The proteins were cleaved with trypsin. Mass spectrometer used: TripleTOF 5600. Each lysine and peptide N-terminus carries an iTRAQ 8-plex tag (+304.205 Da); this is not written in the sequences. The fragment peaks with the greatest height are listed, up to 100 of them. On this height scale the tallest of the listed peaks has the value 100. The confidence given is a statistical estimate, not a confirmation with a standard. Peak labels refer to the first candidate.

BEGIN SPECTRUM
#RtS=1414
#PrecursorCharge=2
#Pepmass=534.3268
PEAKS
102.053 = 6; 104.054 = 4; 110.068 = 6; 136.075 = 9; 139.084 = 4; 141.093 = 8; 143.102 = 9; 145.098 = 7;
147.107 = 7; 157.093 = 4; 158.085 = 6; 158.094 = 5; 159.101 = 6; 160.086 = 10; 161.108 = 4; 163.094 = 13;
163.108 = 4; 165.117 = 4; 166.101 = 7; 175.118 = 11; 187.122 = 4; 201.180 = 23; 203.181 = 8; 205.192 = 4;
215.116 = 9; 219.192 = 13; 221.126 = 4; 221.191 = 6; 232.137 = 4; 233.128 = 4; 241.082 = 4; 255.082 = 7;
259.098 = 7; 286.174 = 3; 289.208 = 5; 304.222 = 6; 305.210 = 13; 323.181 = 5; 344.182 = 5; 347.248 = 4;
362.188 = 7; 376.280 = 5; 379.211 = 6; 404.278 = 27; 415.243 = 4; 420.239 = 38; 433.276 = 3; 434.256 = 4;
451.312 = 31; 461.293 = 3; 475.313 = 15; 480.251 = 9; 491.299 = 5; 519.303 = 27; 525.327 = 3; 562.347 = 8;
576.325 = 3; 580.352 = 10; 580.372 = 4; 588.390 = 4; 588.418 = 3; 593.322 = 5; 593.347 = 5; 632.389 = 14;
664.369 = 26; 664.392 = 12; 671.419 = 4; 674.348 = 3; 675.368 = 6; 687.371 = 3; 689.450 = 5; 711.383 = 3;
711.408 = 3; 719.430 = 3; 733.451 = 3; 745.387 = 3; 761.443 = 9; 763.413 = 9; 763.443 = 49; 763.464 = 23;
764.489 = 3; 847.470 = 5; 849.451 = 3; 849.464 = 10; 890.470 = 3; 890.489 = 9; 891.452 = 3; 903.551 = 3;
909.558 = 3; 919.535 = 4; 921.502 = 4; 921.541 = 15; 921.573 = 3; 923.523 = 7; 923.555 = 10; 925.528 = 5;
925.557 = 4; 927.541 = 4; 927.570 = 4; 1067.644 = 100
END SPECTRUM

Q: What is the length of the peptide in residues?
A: Number of residues: 7.

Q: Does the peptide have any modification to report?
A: Modifications to report: none.

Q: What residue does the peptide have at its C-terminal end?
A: Arginine (R).

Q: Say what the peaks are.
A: 175.118 [y1], 232.137 [y2], 379.211 [y3], 480.251 [y4], 593.347 [y5], 664.369 [y6], 404.278 [b1], 475.313 [b2], 588.390 [b3], 689.450 [b4], 158.094 [y1-NH3], 215.116 [y2-NH3], 362.188 [y3-NH3], 576.325 [y5-NH3], 376.280 [a1], 525.327 [prec-H2O^2], 1067.644 [prec], 305.210 [cleaved tag]

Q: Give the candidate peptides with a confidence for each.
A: VALTFGR [99%]

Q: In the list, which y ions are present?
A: y1, y2, y3, y4, y5 and y6.

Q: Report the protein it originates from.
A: Phenylalanine--tRNA ligase beta subunit (pheT, A0A097QUJ3), residues 129 to 135.

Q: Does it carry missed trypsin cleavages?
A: No, none.

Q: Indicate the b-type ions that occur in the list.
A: b1, b2, b3 and b4.